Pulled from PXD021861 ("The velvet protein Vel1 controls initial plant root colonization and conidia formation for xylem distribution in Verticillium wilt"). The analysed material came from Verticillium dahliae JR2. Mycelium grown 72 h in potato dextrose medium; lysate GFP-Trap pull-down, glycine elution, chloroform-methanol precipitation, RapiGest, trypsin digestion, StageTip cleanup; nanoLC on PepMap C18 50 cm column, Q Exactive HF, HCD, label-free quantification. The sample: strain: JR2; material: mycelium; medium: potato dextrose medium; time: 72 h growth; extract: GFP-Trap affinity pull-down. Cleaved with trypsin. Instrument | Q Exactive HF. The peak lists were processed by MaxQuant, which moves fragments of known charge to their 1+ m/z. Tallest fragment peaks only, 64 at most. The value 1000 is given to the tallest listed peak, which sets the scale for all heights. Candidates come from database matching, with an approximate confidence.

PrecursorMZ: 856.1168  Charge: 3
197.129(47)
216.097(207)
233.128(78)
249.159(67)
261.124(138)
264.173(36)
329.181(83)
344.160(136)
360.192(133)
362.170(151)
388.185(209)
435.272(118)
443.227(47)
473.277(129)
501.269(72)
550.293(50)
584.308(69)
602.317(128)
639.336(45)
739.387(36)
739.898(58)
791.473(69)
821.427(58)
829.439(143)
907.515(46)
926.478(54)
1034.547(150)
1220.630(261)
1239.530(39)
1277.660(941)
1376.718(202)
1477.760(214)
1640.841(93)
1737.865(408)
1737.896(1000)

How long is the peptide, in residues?
The peptide is 21 residues long.

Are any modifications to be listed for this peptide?
Yes, the peptide is modified: cyclisation to pyroglutamate on the N-terminus.

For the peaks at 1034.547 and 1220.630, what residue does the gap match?
For a gap of 186.083, the match is tryptophan (W), with residue mass 186.079.

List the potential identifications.
(pyro)-QIYITNLPYTVGWQDLKDLFR
Chance of being right: 99%

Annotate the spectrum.
435.27,y3 +LFR
550.29,y4 +D
791.47,y6 +LK
1034.55,y8 +QD
1220.63,y9 +W
1277.66,y10 +G
639.34,y10^2+
1376.72,y11 +V
1477.76,y12 +T
739.39,y12^2+
1640.84,y13 +Y
1737.90,y14 +P
388.19,b3 +(pyro)-QIY
501.27,b4 +I
602.32,b5 +T
829.44,b7 +NL
926.48,b8 +P
584.31,b5-H2O
197.13,a2
360.19,a3
473.28,a4
216.10,int(TN)
233.13,int(PY-CO)
261.12,int(PY)
329.18,int(ITN)
344.16,int(PYT-H2O)
362.17,int(PYT)